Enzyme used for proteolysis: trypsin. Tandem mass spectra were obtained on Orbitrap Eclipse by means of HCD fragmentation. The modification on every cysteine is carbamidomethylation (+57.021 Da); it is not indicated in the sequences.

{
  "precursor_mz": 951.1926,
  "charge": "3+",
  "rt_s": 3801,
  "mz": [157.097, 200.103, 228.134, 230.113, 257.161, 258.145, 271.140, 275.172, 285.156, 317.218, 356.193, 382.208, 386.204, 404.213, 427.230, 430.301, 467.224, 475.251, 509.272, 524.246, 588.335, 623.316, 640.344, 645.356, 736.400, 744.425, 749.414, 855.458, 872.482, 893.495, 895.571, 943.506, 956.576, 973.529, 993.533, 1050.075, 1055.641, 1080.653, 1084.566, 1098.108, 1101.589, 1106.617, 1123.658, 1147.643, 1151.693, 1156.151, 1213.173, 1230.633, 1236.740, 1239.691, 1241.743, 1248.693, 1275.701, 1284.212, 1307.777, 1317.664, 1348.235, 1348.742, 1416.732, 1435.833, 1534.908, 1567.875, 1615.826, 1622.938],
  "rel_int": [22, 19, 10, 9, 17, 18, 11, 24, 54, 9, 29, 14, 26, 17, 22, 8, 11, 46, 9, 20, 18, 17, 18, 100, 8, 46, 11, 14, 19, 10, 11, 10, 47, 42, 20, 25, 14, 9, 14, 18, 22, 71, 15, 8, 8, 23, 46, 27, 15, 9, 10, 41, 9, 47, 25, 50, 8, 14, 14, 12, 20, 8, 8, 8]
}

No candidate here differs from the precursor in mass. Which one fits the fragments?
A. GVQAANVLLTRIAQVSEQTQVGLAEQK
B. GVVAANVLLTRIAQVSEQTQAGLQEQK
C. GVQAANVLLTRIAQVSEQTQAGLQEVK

A. The b and y ion matches total 31 for A, 5 for B and 26 for C.

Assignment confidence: 0.99
Peak annotations:
| m/z | ion |
|---|---|
| 275.172 | y2+ |
| 404.213 | y3+ |
| 475.251 | y4+ |
| 588.335 | y5+ |
| 645.356 | y6+ |
| 744.425 | y7+ |
| 872.482 | y8+ |
| 973.529 | y9+ |
| 1101.589 | y10+ |
| 1230.633 | y11+ |
| 1317.664 | y12+ |
| 1416.732 | y13+ |
| 1615.826 | y15+ |
| 993.533 | y18++ |
| 1050.075 | y19++ |
| 1106.617 | y20++ |
| 1156.151 | y21++ |
| 1213.173 | y22++ |
| 1248.693 | y23++ |
| 1284.212 | y24++ |
| 1348.235 | y25++ |
| 157.097 | b2+ |
| 285.156 | b3+ |
| 356.193 | b4+ |
| 427.230 | b5+ |
| 640.344 | b7+ |
| 1123.658 | b11+ |
| 1236.740 | b12+ |
| 1307.777 | b13+ |
| 1435.833 | b14+ |
| 1534.908 | b15+ |
| 258.145 | y2-NH3+ |
| 386.204 | y3-H2O+ |
| 855.458 | y8-NH3+ |
| 1084.566 | y10-NH3+ |
| 1098.108 | y20-NH3++ |
| 1147.643 | y21-NH3++ |
| 1239.691 | y23-H2O++ |
| 1275.701 | y24-NH3++ |
| 524.246 | b6-NH3+ |
| 623.316 | b7-NH3+ |
| 736.400 | b8-NH3+ |
| 257.161 | a3+ |
| 200.103 | int QA |
| 228.134 | int VQ |
| 230.113 | int QT |
| 271.140 | int QAA |
| 1348.742 | y25++ isotope |